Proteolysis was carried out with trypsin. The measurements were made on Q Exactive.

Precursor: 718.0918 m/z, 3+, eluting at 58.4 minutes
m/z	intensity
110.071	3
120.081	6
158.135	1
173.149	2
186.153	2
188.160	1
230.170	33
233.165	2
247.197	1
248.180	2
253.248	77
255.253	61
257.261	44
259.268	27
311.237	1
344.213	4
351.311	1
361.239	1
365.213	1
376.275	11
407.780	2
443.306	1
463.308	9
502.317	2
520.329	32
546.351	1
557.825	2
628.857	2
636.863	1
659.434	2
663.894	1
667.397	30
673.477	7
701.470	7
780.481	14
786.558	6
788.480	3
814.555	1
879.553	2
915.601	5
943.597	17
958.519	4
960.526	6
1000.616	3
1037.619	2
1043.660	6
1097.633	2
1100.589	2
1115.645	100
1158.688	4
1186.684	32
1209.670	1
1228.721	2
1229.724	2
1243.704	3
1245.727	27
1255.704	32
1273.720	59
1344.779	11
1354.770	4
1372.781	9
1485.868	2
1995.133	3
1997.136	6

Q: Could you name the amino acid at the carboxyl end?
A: Lysine (K)

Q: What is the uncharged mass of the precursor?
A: Mass (neutral) 2151.254 Da, computed as (m/z − 1.00728) × 3.

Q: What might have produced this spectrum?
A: [+229.1629]-NK[+229.1629]LEGDASVLFGSK[+229.1629]
P(correct): 99%
Alternatives: none

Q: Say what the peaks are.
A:
F immonium: 120.081
whole tag: 230.170
b1: 344.213
y1: 376.275
b3^2: 407.780
y2: 463.308
y3-18: 502.317
y3: 520.329
y4: 667.397
a2: 673.477
b2: 701.470
y5: 780.481
a3: 786.558
b3: 814.555
y6: 879.553
a4: 915.601
b4: 943.597
b5: 1000.616
y8: 1037.619
b6-18: 1097.633
b6: 1115.645
a7: 1158.688
b7: 1186.684
y10: 1209.670
a8: 1245.727
b8-18: 1255.704
b8: 1273.720
a9: 1344.779
b9-18: 1354.770
b9: 1372.781
b10: 1485.868

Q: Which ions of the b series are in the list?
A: b1, b2, b3, b4, b5, b6, b7, b8, b9 and b10.

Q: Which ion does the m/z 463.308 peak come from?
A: m/z 463.308: y2, the last 2 residues (SK), charge 1+.

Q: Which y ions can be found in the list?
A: y1, y2, y3, y4, y5, y6, y8 and y10.

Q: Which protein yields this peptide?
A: Leucine-rich repeat-containing N-terminal plant-type domain-containing protein (KIW84_032388, A0A9D5AYM3, Pisum sativum), residues 251 to 264 (not unique: other genes encoding it, 2).